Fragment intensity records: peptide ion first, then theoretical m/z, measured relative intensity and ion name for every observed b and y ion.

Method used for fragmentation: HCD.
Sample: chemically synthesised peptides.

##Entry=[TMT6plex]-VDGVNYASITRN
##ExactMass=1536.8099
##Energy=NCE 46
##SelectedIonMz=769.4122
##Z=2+
Product m/z | norm. int. | Annotation
133.061 | 4 | y1
289.162 | 4 | y2
329.239 | 20 | b1
390.210 | 4 | y3
444.266 | 53 | b2
501.287 | 48 | b3
503.294 | 2 | y4
590.326 | 3 | y5
600.355 | 39 | b4
661.363 | 4 | y6
714.398 | 100 | b5
824.426 | 6 | y7
877.462 | 24 | b6
938.469 | 3 | y8
948.499 | 16 | b7
1035.531 | 7 | b8
1094.559 | 16 | y10
1209.586 | 2 | y11
1249.663 | 2 | b10

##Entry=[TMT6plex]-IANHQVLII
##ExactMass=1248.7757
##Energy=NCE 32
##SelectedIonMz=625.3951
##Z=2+
Product m/z | norm. int. | Annotation
245.186 | 3 | y2
333.200 | 8 | b4++
343.254 | 1 | b1
397.230 | 98 | b5++
446.764 | 100 | b6++
503.306 | 47 | b7++
528.334 | 5 | b3
559.848 | 5 | b8++
665.393 | 11 | b4
793.452 | 3 | b5
892.520 | 2 | b6

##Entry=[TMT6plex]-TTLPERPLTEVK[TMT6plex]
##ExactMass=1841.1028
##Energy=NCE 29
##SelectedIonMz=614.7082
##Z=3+
Product m/z | norm. int. | Annotation
331.218 | 12 | b1
376.276 | 22 | y1
432.266 | 9 | b2
458.289 | 11 | y6++
464.277 | 100 | b6++
475.344 | 28 | y2
536.340 | 41 | y7++
545.350 | 32 | b3
569.345 | 7 | b8++
604.387 | 16 | y3
649.388 | 29 | y9++
684.390 | 34 | b10++
705.434 | 23 | y4
705.930 | 14 | y10++
733.924 | 7 | b11++
756.453 | 35 | y11++
771.445 | 20 | b5
818.518 | 4 | y5
915.571 | 48 | y6

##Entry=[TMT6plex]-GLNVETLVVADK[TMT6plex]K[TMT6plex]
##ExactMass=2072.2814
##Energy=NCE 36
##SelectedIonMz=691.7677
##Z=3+
Product m/z | norm. int. | Annotation
287.192 | 9 | b1
367.270 | 100 | y2++
376.276 | 28 | y1
400.276 | 12 | b2
424.784 | 8 | y3++
460.302 | 15 | y4++
509.837 | 20 | y5++
514.319 | 22 | b3
559.371 | 14 | y6++
613.387 | 19 | b4
615.913 | 8 | y7++
666.437 | 8 | y8++
730.958 | 11 | y9++
733.534 | 19 | y2
742.430 | 24 | b5
780.492 | 7 | y10++
837.514 | 12 | y11++
843.477 | 31 | b6
848.561 | 18 | y3
894.056 | 4 | y12++
919.598 | 38 | y4
956.561 | 32 | b7
1018.666 | 35 | y5
1055.630 | 24 | b8
1117.734 | 14 | y6
1154.698 | 12 | b9
1225.735 | 22 | b10
1230.819 | 4 | y7
1331.866 | 5 | y8
1340.762 | 27 | b11
1460.909 | 4 | y9

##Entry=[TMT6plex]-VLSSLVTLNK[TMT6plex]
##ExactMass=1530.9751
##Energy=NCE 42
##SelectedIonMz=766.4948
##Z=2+
Product m/z | norm. int. | Annotation
329.239 | 100 | b1
376.276 | 54 | y1
442.323 | 49 | b2
490.319 | 44 | y2
529.355 | 33 | b3
603.403 | 25 | y3
616.387 | 57 | b4
704.450 | 42 | y4
729.471 | 48 | b5
803.519 | 18 | y5
828.539 | 33 | b6
916.603 | 7 | y6
929.587 | 20 | b7
1003.635 | 6 | y7
1042.671 | 3 | b8
1090.667 | 11 | y8
1156.714 | 2 | b9
1203.751 | 8 | y9

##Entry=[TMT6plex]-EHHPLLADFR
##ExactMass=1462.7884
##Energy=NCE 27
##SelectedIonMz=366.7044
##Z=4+
Product m/z | norm. int. | Annotation
175.119 | 13 | y1
219.111 | 1 | y3++
254.629 | 2 | y4++
317.169 | 56 | b3++
322.187 | 91 | y2
359.213 | 3 | b1
365.695 | 34 | b4++
422.237 | 100 | b5++
437.214 | 42 | y3
478.779 | 32 | b6++
496.272 | 27 | b2
508.251 | 24 | y4
514.298 | 4 | b7++
571.811 | 1 | b8++
621.336 | 5 | y5
633.331 | 33 | b3

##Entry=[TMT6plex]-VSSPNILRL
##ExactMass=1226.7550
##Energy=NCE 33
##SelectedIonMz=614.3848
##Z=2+
Product m/z | norm. int. | Annotation
132.102 | 16 | y1
288.203 | 8 | y2
329.239 | 80 | b1
401.287 | 8 | y3
416.271 | 20 | b2
450.269 | 12 | y8++
503.303 | 40 | b3
548.837 | 100 | b8++
714.398 | 92 | b5
725.467 | 24 | y6
812.499 | 16 | y7
827.482 | 56 | b6
899.531 | 84 | y8
940.567 | 24 | b7

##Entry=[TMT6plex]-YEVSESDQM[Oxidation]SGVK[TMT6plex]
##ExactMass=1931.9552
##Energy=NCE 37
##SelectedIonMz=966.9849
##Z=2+
Product m/z | norm. int. | Annotation
376.276 | 82 | y1
393.234 | 45 | b1
475.344 | 13 | y2
522.276 | 100 | b2
532.366 | 39 | y3
619.398 | 37 | y4
621.345 | 39 | b3
708.377 | 21 | b4
837.419 | 24 | b5
894.492 | 3 | y6
924.451 | 8 | b6
1039.478 | 37 | b7
1167.537 | 11 | b8

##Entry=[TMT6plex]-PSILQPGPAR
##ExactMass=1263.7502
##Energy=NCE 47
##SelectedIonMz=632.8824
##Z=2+
Product m/z | norm. int. | Annotation
175.119 | 91 | y1
246.156 | 4 | y2
327.223 | 4 | b1
343.209 | 12 | y3
400.230 | 7 | y4
414.255 | 89 | b2
497.283 | 65 | y5
527.339 | 100 | b3
625.342 | 7 | y6
640.423 | 60 | b4
738.426 | 11 | y7
768.482 | 27 | b5
851.510 | 5 | y8
922.556 | 5 | b7
938.542 | 8 | y9

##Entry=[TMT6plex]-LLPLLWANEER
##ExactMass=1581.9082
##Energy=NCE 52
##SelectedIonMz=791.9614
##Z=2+
Product m/z | norm. int. | Annotation
175.119 | 48 | y1
304.162 | 26 | y2
343.254 | 100 | b1
433.204 | 2 | y3
456.338 | 44 | b2
547.247 | 2 | y4
553.391 | 5 | b3
618.284 | 2 | y5
666.475 | 10 | b4
779.559 | 3 | b5
804.363 | 1 | y6

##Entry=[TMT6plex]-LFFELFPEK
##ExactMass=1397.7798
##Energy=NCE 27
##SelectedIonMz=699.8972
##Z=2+
Product m/z | norm. int. | Annotation
147.113 | 13 | y1
276.155 | 3 | y2
343.254 | 5 | b1
373.208 | 100 | y3
520.277 | 8 | y4
633.361 | 5 | y5
766.434 | 20 | b4
879.518 | 40 | b5
1026.586 | 59 | b6
1252.682 | 5 | b8

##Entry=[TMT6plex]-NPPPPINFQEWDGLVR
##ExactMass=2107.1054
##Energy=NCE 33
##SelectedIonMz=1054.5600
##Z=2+
Product m/z | norm. int. | Annotation
175.119 | 9 | y1
274.187 | 1 | y2
344.213 | 100 | b1
441.266 | 29 | b2
444.293 | 55 | y4
538.319 | 4 | b3
559.320 | 2 | y5
737.378 | 2 | y12++
745.399 | 7 | y6
785.904 | 31 | y13++
834.431 | 19 | y14++
845.508 | 2 | b6
874.442 | 3 | y7
882.957 | 37 | y15++
959.551 | 2 | b7
1002.500 | 2 | y8
1149.569 | 3 | y9
1263.612 | 4 | y10
1363.721 | 1 | b10
1376.696 | 1 | y11
1473.749 | 5 | y12
1570.801 | 10 | y13
1667.854 | 7 | y14
1764.907 | 11 | y15

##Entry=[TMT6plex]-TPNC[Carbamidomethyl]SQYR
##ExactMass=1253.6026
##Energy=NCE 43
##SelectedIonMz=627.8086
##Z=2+
Product m/z | norm. int. | Annotation
175.119 | 71 | y1
331.218 | 88 | b1
338.182 | 17 | y2
466.241 | 8 | y3
542.314 | 40 | b3
553.273 | 15 | y4
702.344 | 18 | b4
713.304 | 13 | y5
789.376 | 16 | b5
827.346 | 17 | y6
917.435 | 13 | b6
924.399 | 100 | y7

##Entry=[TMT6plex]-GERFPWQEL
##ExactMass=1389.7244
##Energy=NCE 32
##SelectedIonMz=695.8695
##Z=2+
Product m/z | norm. int. | Annotation
132.102 | 13 | y1
261.145 | 4 | y2
287.192 | 3 | b1
360.206 | 4 | b4++
389.203 | 8 | y3
408.732 | 6 | b5++
416.234 | 13 | b2
501.772 | 20 | b6++
565.801 | 68 | b7++
572.335 | 18 | b3
575.282 | 3 | y4
630.322 | 100 | b8++
672.335 | 17 | y5
719.404 | 12 | b4
819.404 | 5 | y6
975.505 | 9 | y7
1002.536 | 6 | b6
1104.547 | 3 | y8
1130.594 | 7 | b7